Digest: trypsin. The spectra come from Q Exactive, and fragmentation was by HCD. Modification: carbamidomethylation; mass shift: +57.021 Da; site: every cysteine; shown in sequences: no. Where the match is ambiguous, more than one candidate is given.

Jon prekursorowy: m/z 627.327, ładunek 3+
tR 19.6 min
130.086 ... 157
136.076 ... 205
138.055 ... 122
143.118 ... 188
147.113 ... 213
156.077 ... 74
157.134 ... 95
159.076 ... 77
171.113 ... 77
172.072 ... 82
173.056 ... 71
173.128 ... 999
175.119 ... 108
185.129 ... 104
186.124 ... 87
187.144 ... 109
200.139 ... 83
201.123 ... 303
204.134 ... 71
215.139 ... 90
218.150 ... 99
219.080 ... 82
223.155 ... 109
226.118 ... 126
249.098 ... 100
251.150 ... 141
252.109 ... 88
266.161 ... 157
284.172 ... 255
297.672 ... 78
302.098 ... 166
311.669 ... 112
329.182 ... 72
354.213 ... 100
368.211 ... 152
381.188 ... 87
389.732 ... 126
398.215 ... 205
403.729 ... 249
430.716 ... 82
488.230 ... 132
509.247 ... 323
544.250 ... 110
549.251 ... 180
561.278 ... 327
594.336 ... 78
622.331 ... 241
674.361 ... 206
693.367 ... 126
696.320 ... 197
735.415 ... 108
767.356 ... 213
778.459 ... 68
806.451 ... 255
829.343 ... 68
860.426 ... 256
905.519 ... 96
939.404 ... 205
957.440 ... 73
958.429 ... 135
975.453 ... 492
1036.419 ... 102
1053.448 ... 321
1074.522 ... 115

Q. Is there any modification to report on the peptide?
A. Yes. To report: deamidation on N9.

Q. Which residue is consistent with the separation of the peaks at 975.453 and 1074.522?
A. A residue mass of 99.068, that of valine (V), matches the observed gap of 99.069.

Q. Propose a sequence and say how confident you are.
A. DKQHILAVN[+0.9840]GEIYNHK (99%)

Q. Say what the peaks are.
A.
- y1-NH3, 130.09
- imm(Y), 136.08
- internal AV-CO, 143.12
- y1, 147.11
- internal LA-CO, 157.13
- internal AV, 171.11
- internal N[+0.9840]G, 173.06
- internal LA, 185.13
- internal HI-CO, 223.16
- b2-H2O, 226.12
- internal HI, 251.15
- internal NH, 252.11
- y2-H2O, 266.16
- y2, 284.17
- internal N[+0.9840]GE, 302.10
- b5++, 311.67
- b6++, 368.21
- y3-NH3, 381.19
- y3, 398.22
- b7++, 403.73
- y7++, 430.72
- y8++, 488.23
- b4, 509.25
- y4-NH3, 544.25
- y4, 561.28
- a5, 594.34
- b5, 622.33
- y5, 674.36
- b6, 735.42
- a7, 778.46
- b7, 806.45
- y7, 860.43
- b8, 905.52
- y8-H2O, 957.44
- y8-NH3, 958.43
- y8, 975.45
- y9, 1074.52

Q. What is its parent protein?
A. asparagine synthase (glutamine-hydrolyzing) (asnB, B6EHL2), residues 67 to 82.